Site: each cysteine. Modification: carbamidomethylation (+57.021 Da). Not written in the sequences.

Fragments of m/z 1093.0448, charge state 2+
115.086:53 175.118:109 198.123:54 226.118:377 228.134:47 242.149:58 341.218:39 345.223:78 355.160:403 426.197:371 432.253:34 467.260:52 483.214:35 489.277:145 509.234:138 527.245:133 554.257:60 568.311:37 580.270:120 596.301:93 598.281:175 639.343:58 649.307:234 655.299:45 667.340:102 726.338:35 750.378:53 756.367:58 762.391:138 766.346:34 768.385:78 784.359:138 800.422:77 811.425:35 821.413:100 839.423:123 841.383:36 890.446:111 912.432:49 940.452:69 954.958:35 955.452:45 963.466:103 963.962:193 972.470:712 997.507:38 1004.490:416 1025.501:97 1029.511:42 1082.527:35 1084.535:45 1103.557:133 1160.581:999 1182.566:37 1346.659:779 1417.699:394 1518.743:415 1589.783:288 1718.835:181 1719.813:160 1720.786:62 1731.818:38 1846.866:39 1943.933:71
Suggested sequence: AGIPQEATAWGVNQLCGSGLR
Conf.: confident
Alternative assignments: none in contention
PTMs: only the fixed ones
Molecular formula: C93H149N29O30S
Calculated monoisotopic mass: 2184.0746 Da
Error: +0.2 ppm
Backbone bonds with an ion: 17 of 20
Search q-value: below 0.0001
Peaks accounted for: 175.118 [y1], 198.123 [int(PQ-CO)], 226.118 [int(PQ)], 242.149 [b3], 345.223 [y3], 355.160 [int(PQE)], 426.197 [int(PQEA)], 432.253 [y4], 467.260 [b5], 489.277 [y5], 527.245 [int(PQEAT)], 568.311 [a6], 596.301 [b6], 598.281 [int(PQEATA)], 639.343 [a7], 649.307 [y6], 667.340 [b7], 750.378 [b8-H2O], 762.391 [y7], 768.385 [b8], 811.425 [a9], 821.413 [b9-H2O], 839.423 [b9], 890.446 [y8], 963.466 [y18-H2O++], 963.962 [y18-NH3++], 972.470 [y18++], 997.507 [a10], 1004.490 [y9], 1025.501 [b10], 1082.527 [b11], 1084.535 [precursor-NH3++], 1103.557 [y10], 1160.581 [y11], 1346.659 [y12], 1417.699 [y13], 1518.743 [y14], 1589.783 [y15], 1718.835 [y16], 1846.866 [y17], 1943.933 [y18]

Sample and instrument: Proteins were digested with trypsin. For these measurements the instrument was Orbitrap Exploris 480 and fragmentation was done by HCD.